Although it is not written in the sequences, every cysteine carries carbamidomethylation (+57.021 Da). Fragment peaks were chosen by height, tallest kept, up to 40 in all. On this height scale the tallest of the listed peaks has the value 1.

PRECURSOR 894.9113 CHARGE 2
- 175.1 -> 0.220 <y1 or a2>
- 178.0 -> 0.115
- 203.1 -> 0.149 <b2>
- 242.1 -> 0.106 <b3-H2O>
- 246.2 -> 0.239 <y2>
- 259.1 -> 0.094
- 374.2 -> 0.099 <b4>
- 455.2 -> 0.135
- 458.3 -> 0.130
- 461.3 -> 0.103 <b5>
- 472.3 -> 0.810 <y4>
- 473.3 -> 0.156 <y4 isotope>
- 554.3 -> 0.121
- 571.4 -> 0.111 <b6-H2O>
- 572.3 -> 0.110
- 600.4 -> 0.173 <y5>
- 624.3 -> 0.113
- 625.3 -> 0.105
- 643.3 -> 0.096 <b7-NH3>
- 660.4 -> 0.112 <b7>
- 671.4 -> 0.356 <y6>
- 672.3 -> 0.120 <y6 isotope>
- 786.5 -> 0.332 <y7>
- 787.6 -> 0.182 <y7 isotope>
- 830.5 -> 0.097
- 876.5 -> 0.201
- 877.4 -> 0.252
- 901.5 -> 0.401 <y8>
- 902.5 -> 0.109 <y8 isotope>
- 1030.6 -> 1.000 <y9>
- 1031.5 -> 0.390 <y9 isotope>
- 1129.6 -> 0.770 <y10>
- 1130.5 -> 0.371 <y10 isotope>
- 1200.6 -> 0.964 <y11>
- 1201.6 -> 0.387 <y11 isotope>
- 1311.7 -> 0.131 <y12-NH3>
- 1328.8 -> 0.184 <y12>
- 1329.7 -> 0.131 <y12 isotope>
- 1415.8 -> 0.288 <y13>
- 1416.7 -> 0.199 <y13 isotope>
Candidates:
  TTGNSQAVEDDAQPEAR	firm, 99%
Calculated monoisotopic mass: 1787.7922 Da; Precursor error: +8.9 ppm; Share of listed intensity explained: 85%; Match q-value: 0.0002; Protein: Tetratricopeptide repeat protein (Tb10.70.5350, Q38C06); Taxon: Trypanosoma brucei; Neutral mass: 1787.808 Da

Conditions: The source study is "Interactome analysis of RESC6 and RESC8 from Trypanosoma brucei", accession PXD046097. Source organism: Trypanosoma brucei. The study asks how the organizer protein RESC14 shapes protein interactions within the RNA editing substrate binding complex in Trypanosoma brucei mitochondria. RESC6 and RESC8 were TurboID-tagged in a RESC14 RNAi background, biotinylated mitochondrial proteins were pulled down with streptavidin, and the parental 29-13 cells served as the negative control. Sample details: strain: procyclic form 29-13; material: mitochondrial extract; extract: streptavidin pulldown of biotinylated proteins; genotype: RESC8-TurboID, RESC14 RNAi. For digestion, trypsin was used. Which instrument and fragmentation? Orbitrap Fusion Lumos and HCD. The fragment scans are low resolution (about ±0.5 m/z).